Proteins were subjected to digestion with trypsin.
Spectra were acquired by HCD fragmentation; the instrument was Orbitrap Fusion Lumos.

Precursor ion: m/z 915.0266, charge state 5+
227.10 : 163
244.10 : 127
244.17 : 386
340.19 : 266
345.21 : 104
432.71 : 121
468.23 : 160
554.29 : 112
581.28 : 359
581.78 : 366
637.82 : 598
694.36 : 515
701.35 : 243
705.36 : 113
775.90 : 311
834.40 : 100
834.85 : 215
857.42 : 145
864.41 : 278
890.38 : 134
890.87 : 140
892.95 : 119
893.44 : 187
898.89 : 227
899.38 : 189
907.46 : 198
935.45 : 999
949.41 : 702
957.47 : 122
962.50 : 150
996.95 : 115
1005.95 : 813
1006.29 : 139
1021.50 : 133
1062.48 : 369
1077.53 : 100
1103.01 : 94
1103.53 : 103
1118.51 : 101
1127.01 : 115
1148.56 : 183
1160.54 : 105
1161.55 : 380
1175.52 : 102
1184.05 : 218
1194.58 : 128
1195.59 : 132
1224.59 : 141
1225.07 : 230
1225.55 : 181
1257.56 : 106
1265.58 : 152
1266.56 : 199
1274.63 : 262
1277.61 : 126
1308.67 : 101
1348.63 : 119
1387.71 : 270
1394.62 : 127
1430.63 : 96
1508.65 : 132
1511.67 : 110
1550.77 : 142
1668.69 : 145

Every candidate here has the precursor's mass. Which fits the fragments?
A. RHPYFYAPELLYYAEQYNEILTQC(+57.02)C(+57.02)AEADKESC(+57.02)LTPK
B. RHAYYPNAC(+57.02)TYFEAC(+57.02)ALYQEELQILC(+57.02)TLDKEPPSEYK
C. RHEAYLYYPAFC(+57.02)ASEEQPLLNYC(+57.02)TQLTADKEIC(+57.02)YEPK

A, that is, RHPYFYAPELLYYAEQYNEILTQC(+57.02)C(+57.02)AEADKESC(+57.02)LTPK. For the b and y ions, the match counts are 39 for A, 2 for B and 1 for C.

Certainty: confident
Identified fragments: 244.17 y2 | 345.21 y3 | 705.36 y6 | 834.40 y7 | 962.50 y8 | 1077.53 y9 | 1148.56 y10 | 1277.61 y11 | 1348.63 y12 | 1508.65 y13 | 1668.69 y14 | 834.85 y14++ | 898.89 y15++ | 949.41 y16++ | 1005.95 y17++ | 1062.48 y18++ | 1127.01 y19++ | 1184.05 y20++ | 1265.58 y21++ | 554.29 b4 | 701.35 b5 | 864.41 b6 | 432.71 b6++ | 935.45 b7 | 468.23 b7++ | 1161.55 b9 | 581.28 b9++ | 1274.63 b10 | 637.82 b10++ | 1387.71 b11 | 694.36 b11++ | 1550.77 b12 | 775.90 b12++ | 857.42 b13++ | 892.95 b14++ | 957.47 b15++ | 1021.50 b16++ | 1103.01 b17++ | 1224.59 b19++ | 890.38 y15-NH3++ | 996.95 y17-H2O++ | 1118.51 y19-NH3++ | 1175.52 y20-NH3++ | 907.46 a7 | 227.10 internal PE | 340.19 internal PEL | 581.78 b9++ isotope